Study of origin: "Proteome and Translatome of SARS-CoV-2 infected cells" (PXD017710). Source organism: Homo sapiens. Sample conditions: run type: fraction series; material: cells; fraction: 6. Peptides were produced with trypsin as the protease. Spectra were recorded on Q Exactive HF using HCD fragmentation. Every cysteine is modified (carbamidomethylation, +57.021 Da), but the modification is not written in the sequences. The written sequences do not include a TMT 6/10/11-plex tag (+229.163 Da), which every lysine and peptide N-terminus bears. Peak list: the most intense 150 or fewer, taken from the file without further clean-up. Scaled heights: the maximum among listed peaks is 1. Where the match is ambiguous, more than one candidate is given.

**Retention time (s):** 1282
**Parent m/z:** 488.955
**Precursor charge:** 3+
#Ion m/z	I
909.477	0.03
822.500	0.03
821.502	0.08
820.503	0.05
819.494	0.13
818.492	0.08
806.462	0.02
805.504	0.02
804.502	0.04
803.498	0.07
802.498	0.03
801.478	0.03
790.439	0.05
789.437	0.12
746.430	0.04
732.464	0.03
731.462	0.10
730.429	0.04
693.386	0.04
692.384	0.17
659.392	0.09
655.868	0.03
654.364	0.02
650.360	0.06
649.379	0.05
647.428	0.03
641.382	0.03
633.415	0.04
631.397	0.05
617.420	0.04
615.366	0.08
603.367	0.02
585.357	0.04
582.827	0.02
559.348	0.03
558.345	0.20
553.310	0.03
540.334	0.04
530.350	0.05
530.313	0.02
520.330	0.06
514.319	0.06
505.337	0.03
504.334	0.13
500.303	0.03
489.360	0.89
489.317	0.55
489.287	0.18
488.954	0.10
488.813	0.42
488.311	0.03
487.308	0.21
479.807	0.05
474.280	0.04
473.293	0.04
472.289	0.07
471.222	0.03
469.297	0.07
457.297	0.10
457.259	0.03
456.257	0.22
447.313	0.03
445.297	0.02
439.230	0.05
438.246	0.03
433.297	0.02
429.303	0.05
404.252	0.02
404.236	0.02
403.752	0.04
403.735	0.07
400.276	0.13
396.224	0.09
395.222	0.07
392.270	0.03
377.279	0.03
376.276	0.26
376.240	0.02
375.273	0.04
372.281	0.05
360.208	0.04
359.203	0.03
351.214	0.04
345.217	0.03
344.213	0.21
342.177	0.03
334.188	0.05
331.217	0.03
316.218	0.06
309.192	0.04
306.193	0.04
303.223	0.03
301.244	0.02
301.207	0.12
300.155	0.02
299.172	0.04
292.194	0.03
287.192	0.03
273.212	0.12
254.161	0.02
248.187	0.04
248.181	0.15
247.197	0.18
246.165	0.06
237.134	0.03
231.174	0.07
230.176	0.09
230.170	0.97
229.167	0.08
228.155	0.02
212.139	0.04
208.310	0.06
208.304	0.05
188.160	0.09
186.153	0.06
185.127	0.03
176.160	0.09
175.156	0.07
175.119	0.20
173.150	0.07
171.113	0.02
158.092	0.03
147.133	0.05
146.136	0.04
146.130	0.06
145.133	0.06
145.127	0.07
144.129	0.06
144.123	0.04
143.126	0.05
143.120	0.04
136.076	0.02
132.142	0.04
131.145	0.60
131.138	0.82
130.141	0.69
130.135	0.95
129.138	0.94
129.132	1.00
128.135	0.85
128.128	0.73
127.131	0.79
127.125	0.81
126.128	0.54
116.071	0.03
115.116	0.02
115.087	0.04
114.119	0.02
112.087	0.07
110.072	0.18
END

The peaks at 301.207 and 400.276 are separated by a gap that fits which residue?
The residue mass of valine (V) is 99.068, which matches the gap of 99.069.

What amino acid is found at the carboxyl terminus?
R (arginine).

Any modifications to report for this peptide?
Negative.

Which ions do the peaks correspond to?
175.119 y_1+; 359.203 y_3+; 456.257 y_4+; 806.462 y_7+; 403.735 y_7++; 582.827 y_11++; 301.207 b_1+; 400.276 b_2+; 487.308 b_3+; 558.345 b_4+; 659.392 b_5+; 158.092 y_1-NH3+; 342.177 y_3-NH3+; 438.246 y_4-H2O+; 439.230 y_4-NH3+; 692.384 y_6-NH3+; 789.437 y_7-NH3+; 395.222 y_7-NH3++; 469.297 b_3-H2O+; 540.334 b_4-H2O+; 641.382 b_5-H2O+; 273.212 a_1+; 372.281 a_2+; 530.350 a_4+; 631.397 a_5+; 488.954 precursor+++; 351.214 PPR internal; 112.087 R-NH3 immonium; 230.170 whole tag; 126.128 reporter ion; 127.125 reporter ion; 127.131 reporter ion; 128.128 reporter ion; 128.135 reporter ion; 129.132 reporter ion; 129.138 reporter ion; 130.135 reporter ion; 130.141 reporter ion; 131.138 reporter ion; 131.145 reporter ion; 132.142 reporter ion 13C; 231.174 whole tag 13C; 404.236 y_7++ 13C; 457.259 y_4+ 13C; 488.311 b_3+ 13C; 559.348 b_4+ 13C; 693.386 y_6-NH3+ 13C; 790.439 y_7-NH3+ 13C

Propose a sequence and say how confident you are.
#1 AVSATPPRPPSR 0.99

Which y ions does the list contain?
y1, y3, y4, y7 and y11.

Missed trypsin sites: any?
It has none.

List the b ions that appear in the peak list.
b1, b2, b3, b4 and b5.